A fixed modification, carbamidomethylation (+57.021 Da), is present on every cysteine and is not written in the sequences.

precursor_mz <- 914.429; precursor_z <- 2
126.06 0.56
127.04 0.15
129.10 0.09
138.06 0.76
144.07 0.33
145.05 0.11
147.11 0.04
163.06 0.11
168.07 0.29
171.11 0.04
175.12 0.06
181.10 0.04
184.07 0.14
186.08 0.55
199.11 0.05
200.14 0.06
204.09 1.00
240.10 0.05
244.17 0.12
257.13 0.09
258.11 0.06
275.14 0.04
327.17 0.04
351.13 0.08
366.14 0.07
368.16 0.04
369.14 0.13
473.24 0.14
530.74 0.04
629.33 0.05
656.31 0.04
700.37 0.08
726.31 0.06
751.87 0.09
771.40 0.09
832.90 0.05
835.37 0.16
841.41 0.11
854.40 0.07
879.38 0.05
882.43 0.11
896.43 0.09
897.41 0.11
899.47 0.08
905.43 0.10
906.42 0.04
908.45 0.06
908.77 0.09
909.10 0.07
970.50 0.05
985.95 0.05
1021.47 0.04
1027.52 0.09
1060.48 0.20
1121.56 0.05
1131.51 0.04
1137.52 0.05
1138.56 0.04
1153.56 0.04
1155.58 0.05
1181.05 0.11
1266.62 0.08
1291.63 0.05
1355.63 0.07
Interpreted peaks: y2+ = 275.14 | y4+ = 473.24 | b7+ = 726.31 | b8+ = 854.40 | b11+ = 1121.56 | b13+ = 1355.63 | y2-H2O+ = 257.13 | y2-NH3+ = 258.11 | y11-H2O+ = 1155.58 | b13-CH4SO+ = 1291.63 | p-CH4SO++ = 882.43 | p-H2O++ = 905.43
Peptide: ESDVSHAKPAVSM(ox)PTQQ
Estimated confidence: 90%
Formula: C75H122N22O29S | Monoisotopic mass: 1826.8469 Da | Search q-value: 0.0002

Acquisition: The material is from Bombyx mori. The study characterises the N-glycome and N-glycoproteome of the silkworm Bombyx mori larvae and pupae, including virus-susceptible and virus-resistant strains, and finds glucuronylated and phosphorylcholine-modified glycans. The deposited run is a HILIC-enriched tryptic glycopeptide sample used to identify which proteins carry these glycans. Experimental condition: extract: HILIC glycopeptide enrichment, trypsin in-solution digest. Enzymatic digestion was performed using trypsin. Spectra were recorded on Q Exactive HF using HCD fragmentation.